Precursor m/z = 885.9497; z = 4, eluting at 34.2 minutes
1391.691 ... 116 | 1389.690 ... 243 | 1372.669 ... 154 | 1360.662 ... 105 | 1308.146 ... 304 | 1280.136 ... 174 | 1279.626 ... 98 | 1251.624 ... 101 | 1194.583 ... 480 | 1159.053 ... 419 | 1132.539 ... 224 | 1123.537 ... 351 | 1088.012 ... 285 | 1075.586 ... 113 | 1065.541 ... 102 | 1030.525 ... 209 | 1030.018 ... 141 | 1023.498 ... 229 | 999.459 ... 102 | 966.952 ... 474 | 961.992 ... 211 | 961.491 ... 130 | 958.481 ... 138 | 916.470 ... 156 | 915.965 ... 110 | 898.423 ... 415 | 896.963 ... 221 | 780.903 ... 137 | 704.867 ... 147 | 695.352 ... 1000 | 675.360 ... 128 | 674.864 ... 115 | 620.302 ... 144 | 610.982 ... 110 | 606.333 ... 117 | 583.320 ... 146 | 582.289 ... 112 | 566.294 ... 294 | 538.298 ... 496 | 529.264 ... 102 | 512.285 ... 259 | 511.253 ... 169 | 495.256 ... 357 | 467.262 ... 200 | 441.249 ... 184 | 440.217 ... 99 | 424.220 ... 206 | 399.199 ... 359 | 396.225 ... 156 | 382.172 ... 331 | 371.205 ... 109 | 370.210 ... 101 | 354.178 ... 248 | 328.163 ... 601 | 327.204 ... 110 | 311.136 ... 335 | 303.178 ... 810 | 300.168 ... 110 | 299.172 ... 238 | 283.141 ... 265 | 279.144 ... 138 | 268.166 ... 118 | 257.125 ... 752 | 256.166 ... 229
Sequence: AANAALALTEGGLAAAEIHGYADTRPVMANTTDAGR
ID confidence: 99%
Lower-ranked matches: none in contention
PTMs: none
Chemical formula: C149H242N46O52S
Monoisotopic mass: 3539.7427 Da
Mass error: +7.6 ppm
Bonds covered: 19 of 35
Protein: Putative Outer membrane protein, OmpA/MotB family (NITMOv2_0198, A0A0K2G6R5)
Position in protein: 368-403
Organism: Nitrospira moscoviensis
Precursor neutral mass: 3539.770 Da
Marked peaks:
| m/z | ion |
|---|---|
| 695.352 | y13^2+ |
| 303.178 | y3 |
| 257.125 | b3 |
| 328.163 | b4 |
| 1194.583 | y23^2+ |
| 966.952 | y18^2+ |
| 1159.053 | y22^2+ |
| 898.423 | y17^2+ |
| 399.199 | b5 |
| 495.256 | b6-NH3 |
| 1123.537 | y21^2+ |
| 311.136 | b4-NH3 |
| 382.172 | b5-NH3 |
| 1308.146 | y26^2+ |
| 566.294 | b7-NH3 |
| 1088.012 | y20^2+ |
| 512.285 | b6 |
| 1389.690 | y13 |
| 299.172 | int GGLA |
| 256.166 | int AAL |
| 1023.498 | y19^2+ |
| 1132.539 | y11 |
| 1280.136 | y25^2+ M+1 |
| 1372.669 | y27^2+ |
| 583.320 | b7 |
| 620.302 | y6 |
| 300.168 | a4 |
| 327.204 | int AALA |
| 371.205 | a5 |
| 370.210 | int NAAL |
| 1279.626 | y25^2+ |

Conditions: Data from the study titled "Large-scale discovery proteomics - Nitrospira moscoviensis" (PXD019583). The sample comes from Nitrospira moscoviensis. Sample conditions: strain: M-1; genome: NZ_CP011801.1; material: cells; medium: NOB mineral salts medium with nitrite; setting: membrane bioreactor, steady state; extract: membrane protein fraction (DDM solubilised). Protease for the digest: trypsin. Analysis was carried out on Q Exactive.